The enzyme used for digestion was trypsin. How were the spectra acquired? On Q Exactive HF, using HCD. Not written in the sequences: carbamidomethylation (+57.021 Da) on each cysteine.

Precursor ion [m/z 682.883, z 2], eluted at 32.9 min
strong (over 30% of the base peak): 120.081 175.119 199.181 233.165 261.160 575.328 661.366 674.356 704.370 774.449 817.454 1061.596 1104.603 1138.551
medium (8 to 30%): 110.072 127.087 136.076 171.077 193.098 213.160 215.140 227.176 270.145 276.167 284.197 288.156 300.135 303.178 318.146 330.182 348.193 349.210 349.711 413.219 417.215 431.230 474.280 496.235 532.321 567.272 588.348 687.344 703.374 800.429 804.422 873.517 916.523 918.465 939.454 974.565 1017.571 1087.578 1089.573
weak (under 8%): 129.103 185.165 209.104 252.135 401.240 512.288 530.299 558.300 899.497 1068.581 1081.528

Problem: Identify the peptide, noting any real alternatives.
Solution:
1. LFSTVIETK(+43.01)QR (probable, 90%)

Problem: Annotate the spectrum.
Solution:
- Imm-F, 120.081
- y_1, 175.119
- int(VI-CO), 185.165
- int(VI), 213.160
- a_2, 233.165
- b_2, 261.160
- int(STV-H2O), 270.145
- int(STV), 288.156
- y_2, 303.178
- b_3-H2O, 330.182
- b_3, 348.193
- int(STVI), 401.240
- b_4-H2O, 431.230
- y_3, 474.280
- b_5-H2O, 530.299
- y_4-NH3, 558.300
- y_4, 575.328
- y_5-NH3, 687.344
- y_5, 704.370
- y_6-NH3, 800.429
- y_6, 817.454
- y_7-NH3, 899.497
- y_7, 916.523
- y_8, 1017.571
- y_9-NH3, 1087.578
- y_9, 1104.603

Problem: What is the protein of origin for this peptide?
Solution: Lipoprotein (NITINOP_0329, A0A0S4KPP4), residues 141 to 151.